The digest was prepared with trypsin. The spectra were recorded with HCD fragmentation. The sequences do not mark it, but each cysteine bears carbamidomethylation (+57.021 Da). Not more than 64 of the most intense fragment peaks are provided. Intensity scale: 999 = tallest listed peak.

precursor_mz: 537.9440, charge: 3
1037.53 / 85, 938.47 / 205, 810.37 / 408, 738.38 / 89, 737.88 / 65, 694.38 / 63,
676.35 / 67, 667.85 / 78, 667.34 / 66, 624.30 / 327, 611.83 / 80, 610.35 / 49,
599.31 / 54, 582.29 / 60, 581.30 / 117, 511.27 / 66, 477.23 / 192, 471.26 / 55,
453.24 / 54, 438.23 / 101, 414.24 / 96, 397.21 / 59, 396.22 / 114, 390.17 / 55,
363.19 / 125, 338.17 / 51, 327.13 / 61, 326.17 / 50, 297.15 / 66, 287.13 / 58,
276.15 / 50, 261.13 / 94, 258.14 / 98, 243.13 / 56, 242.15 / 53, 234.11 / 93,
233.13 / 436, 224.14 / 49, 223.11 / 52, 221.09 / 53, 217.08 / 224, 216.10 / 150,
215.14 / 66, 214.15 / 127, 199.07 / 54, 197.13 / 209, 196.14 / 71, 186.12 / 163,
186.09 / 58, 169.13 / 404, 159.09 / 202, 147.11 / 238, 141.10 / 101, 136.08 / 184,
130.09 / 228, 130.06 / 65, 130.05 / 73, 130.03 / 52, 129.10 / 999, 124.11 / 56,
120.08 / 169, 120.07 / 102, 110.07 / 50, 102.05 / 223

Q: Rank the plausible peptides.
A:
* M[+15.9949]LEGKVKWFNSEK, probability 99%

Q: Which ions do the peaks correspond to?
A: 147.11 -> y_1 | 276.15 -> y_2 | 363.19 -> y_3 | 477.23 -> y_4 | 624.30 -> y_5 | 810.37 -> y_6 | 938.47 -> y_7 | 611.83 -> y_10^2 | 676.35 -> y_11^2 | 261.13 -> b_2 | 390.17 -> b_3 | 129.10 -> y_1-H2O | 130.09 -> y_1-NH3 | 258.14 -> y_2-H2O | 667.34 -> y_11-H2O^2 | 197.13 -> b_2-CH4SO | 326.17 -> b_3-CH4SO | 610.35 -> b_6-CH4SO | 233.13 -> a_2 | 102.05 -> immonium E | 120.08 -> immonium F | 159.09 -> immonium W | 667.85 -> y_11-H2O^2 M+1